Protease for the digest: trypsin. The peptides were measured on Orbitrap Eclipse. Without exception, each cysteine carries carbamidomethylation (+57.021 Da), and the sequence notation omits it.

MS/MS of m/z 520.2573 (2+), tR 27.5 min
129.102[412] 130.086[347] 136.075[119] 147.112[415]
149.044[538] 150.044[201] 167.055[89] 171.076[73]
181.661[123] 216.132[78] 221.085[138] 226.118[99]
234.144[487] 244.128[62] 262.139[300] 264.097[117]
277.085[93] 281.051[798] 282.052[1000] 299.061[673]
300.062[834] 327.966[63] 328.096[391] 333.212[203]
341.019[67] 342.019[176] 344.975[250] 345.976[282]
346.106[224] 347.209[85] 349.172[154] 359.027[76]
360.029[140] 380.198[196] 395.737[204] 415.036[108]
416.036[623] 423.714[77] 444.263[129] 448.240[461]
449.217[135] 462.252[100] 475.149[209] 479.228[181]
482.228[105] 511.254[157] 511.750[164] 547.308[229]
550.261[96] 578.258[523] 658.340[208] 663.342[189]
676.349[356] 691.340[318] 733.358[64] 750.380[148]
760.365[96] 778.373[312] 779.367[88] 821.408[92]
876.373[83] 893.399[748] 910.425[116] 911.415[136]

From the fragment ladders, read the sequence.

Neutral precursor mass: 1038.500 Da, from m/z 520.2573 at charge 2+.

y series, reading in from the C-terminus, initial value water plus a proton (19.018):
y1 147.112: +128.094 = K
y2 262.139: +115.027 = D
y3 349.172: +87.033 = S
y4 462.252: +113.080 = L/I
Intact peptide (MH+) less the final y ion: 577.26 = residues left unassigned

b ladder, read from the N-terminal end, beginning with a proton (1.007):
b? 449.217: +448.210 = residues left unassigned
b? 578.258: +129.041 = E
b? 691.340: +113.082 = L/I
b? 778.373: +87.033 = S
b? 893.399: +115.026 = D
The last b ion falls 128.10 short of MH+ minus water, which corresponds to K

Reading, N- to C-terminus: {448.210}ELSDK (unresolved stretches are given as masses). L is written for L/I.

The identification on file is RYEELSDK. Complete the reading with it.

RYE weighs 448.207, for the gap of 448.210.
The whole peptide comes to 1038.498 Da, against 1038.500 measured.

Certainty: high
Assigned peaks: [(893.399, "b7+"), (578.258, "b4+"), (147.112, "y1+"), (129.102, "y1-H2O+"), (130.086, "y1-NH3+"), (691.340, "b5+"), (778.373, "b6+"), (262.139, "y2+"), (663.342, "a5+"), (511.254, "parent-H2O++"), (349.172, "y3+"), (750.380, "a6+"), (449.217, "b3+"), (136.075, "Y immonium"), (462.252, "y4+"), (550.261, "a4+"), (760.365, "b6-H2O+"), (876.373, "b7-NH3+"), (244.128, "y2-H2O+")]
Likely also present: ESM(+15.99)EVDVSK/2 at m/z 520.23, with y2+ 234.144, y3+ 333.212, y4+ 448.240, y5+ 547.308, y6+ 676.349